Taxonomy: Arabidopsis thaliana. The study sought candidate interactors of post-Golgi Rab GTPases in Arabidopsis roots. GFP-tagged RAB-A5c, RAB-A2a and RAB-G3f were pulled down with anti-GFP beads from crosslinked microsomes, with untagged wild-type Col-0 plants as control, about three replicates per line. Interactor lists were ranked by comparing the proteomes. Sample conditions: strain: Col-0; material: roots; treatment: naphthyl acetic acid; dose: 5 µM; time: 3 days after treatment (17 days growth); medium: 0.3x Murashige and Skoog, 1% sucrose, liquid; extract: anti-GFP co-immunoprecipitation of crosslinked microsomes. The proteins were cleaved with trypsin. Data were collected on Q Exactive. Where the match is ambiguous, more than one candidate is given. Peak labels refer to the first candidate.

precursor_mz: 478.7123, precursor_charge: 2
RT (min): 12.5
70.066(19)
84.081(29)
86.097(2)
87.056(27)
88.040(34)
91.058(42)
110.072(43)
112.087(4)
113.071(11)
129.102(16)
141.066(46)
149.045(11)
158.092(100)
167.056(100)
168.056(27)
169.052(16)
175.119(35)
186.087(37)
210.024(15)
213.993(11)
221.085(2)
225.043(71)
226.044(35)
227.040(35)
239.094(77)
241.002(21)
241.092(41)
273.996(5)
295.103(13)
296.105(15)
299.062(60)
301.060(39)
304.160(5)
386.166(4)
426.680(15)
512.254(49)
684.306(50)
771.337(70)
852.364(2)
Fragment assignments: 175.119 = y1 | 304.160 = y2 | 512.254 = y4 | 684.306 = y6 | 771.337 = y7 | 386.166 = y7^2 | 186.087 = b2 | 87.056 = a1 | 158.092 = a2 | 88.040 = immonium D | 110.072 = immonium H | 112.087 = immonium R-NH3
Putative peptide: NASGDAHER (confident, 99%)
Mods: none; Chemical formula: C36H57N15O16; Precursor mass error: -0.8 ppm; Bonds covered: 5 of 8; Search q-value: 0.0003; Source protein: Metal tolerance protein 1 (MTP1, Q9ZT63); Location: 43-51; Observed mass: 955.410 Da; Residues the ladder does not order: N1-A2, G4-D5, A6-H7